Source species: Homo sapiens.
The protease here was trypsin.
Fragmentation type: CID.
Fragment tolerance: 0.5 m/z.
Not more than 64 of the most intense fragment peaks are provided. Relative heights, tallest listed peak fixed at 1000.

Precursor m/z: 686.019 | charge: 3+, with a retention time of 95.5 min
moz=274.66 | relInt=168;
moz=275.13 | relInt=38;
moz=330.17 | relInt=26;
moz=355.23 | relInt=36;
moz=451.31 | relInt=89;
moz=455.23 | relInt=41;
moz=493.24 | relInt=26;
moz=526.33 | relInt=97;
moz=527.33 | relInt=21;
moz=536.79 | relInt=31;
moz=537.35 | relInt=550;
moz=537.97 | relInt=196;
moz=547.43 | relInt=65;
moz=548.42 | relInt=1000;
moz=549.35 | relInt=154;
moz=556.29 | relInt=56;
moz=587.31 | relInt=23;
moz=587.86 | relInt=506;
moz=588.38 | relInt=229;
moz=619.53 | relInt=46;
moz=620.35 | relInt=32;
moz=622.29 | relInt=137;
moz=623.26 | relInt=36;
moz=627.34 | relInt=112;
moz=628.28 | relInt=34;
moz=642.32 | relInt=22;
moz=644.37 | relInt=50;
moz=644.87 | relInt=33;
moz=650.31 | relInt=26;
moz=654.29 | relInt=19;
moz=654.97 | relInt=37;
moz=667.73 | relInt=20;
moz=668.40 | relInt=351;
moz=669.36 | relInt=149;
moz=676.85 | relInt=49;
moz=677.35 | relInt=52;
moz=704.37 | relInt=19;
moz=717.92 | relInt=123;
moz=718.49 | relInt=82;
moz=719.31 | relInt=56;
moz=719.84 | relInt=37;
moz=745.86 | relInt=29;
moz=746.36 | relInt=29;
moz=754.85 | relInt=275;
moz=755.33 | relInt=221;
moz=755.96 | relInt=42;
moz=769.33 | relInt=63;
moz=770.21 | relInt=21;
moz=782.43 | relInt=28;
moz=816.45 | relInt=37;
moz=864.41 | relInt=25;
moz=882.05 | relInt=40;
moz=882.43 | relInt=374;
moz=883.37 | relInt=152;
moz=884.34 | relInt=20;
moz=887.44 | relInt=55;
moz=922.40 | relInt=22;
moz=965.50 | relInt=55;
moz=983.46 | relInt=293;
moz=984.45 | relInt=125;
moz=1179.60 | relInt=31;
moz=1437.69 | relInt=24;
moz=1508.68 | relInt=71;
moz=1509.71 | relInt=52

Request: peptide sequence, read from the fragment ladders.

Precursor m/z = 686.019, charge = 3+, neutral mass = 2055.035 Da.

y series, read from the C-terminus, beginning at water plus a proton (19.018):
y1 451.31: +432.29 = K(+304.21)
y2 548.42: +97.11 = P
y3 619.53: +71.11 = A
The gap from the last y ion to the whole peptide (MH+) is 1436.51, which corresponds to an unassigned stretch

b ions in order from the N-terminus, measured from a proton (1.007):
b ion 330.17: +329.16 = an unassigned stretch
b ion 493.24: +163.07 = Y
b ion 622.29: +129.05 = E
b ion 769.33: +147.04 = F
b ion 882.43: +113.10 = L/I
b ion 983.46: +101.03 = T
b ion 1179.60: +196.14 = a gap, perhaps P + V
b ion 1437.69: +258.09 = a gap consistent with E + E
b ion 1508.68: +70.99 = A
MH+ minus water minus the last b ion: 529.35 = a gap, perhaps K(+304.21) + P

Sequence with mass gaps: [329.16]YEFLT[196.14][258.09]APK[TMTpro]. Mass does not tell L from I, so L stands for either.

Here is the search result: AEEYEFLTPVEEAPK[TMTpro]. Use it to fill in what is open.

329.16 Da is AEE, whose residues add up to 329.122.
196.14 Da is PV, whose residues add up to 196.121.
258.09 Da is EE, whose residues add up to 258.085.
Peptide mass: 2055.037 Da (calculated).

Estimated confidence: near certain, 99%
Assigned peaks:
* 274.66 = y2²⁺
* 330.17 = b3
* 451.31 = y1
* 493.24 = b4
* 537.35 = y7²⁺
* 548.42 = y2
* 549.35 = y2 M+1
* 587.86 = y8²⁺
* 619.53 = y3
* 622.29 = b5
* 623.26 = b5 M+1
* 644.37 = y9²⁺
* 654.97 = b11²⁺
* 717.92 = y10²⁺
* 745.86 = b13-H2O²⁺
* 754.85 = b13²⁺
* 769.33 = b6
* 770.21 = b6 M+1
* 782.43 = y11²⁺
* 882.43 = b7
* 883.37 = b7 M+1
* 965.50 = b8-H2O
* 983.46 = b8
* 984.45 = b8 M+1
* 1179.60 = b10
* 1437.69 = b12
* 1508.68 = b13
* 1509.71 = b13 M+1